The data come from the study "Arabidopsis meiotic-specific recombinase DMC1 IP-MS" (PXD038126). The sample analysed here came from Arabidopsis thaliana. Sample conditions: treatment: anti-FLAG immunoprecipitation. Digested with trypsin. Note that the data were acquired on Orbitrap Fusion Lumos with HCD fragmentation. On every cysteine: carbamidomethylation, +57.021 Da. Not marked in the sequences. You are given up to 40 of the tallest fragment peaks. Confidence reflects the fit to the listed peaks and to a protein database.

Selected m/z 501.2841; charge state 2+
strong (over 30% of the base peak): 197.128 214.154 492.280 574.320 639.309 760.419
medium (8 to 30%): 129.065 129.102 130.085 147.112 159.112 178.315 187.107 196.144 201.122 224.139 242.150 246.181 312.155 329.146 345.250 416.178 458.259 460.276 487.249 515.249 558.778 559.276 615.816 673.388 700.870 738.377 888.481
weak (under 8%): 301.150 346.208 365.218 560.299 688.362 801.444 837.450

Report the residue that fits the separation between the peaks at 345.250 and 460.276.
Observed 115.026, residue mass 115.027, matched to aspartate (D).

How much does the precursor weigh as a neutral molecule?
Taking the proton mass 1.00728 off the m/z and then multiplying by 2 gives 1000.554 Da.

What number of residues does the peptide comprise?
Residues: 9.

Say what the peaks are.
| m/z | ion |
|---|---|
| 147.11 | y1 |
| 246.18 | y2 |
| 345.25 | y3 |
| 460.28 | y4 |
| 574.32 | y5 |
| 673.39 | y6 |
| 760.42 | y7 |
| 242.15 | b2 |
| 129.10 | y1-H2O |
| 130.09 | y1-NH3 |
| 224.14 | b2-H2O |
| 312.16 | b3-NH3 |
| 639.31 | b6-H2O |
| 738.38 | b7-H2O |
| 837.45 | b8-H2O |
| 214.15 | a2 |
| 492.28 | precursor-H2O^2+ |
| 159.11 | internal-SV-CO |
| 187.11 | internal-SV |
| 201.12 | internal-IS |
| 301.15 | internal-SVN |
| 329.15 | internal-VND |
| 416.18 | internal-SVND |

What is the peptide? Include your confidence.
QISVNDVVK, probability 0.99

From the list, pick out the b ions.
b2.

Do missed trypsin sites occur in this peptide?
No missed sites.